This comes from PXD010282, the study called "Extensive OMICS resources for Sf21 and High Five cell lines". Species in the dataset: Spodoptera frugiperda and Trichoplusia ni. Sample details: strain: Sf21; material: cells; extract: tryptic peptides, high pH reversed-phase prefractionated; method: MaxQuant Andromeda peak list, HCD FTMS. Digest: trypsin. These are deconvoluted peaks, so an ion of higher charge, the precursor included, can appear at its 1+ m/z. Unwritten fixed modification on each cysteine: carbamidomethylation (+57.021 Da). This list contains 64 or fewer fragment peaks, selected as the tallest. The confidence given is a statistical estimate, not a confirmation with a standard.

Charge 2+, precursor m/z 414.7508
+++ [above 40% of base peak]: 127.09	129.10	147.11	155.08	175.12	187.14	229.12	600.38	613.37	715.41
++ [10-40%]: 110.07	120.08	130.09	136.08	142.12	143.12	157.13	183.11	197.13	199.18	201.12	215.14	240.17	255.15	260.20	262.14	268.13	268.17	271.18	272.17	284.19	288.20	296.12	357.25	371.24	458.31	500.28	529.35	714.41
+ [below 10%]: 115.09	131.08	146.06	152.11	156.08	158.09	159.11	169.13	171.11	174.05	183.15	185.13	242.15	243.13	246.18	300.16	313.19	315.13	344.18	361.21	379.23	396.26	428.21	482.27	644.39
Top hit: IDAAGLIR
Confidence: 0.99
Other possibilities: none close
Mods: none | Formula: C36H65N11O11 | Matched intensity: 28% | Cleavages seen: 7 of 7 | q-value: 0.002 | Neutral mass: 827.487 Da
Peak labels:
ion	m/z
y1-NH3+	158.09
y1+	175.12
a2+	201.12
b2+	229.12
internal AGL	242.15
y2-NH3+	271.18
y2+	288.20
b3+	300.16
internal AAGL	313.19
internal DAAG	315.13
b5+	428.21
y4+	458.31
y5+	529.35
y6+	600.38
y7+	715.41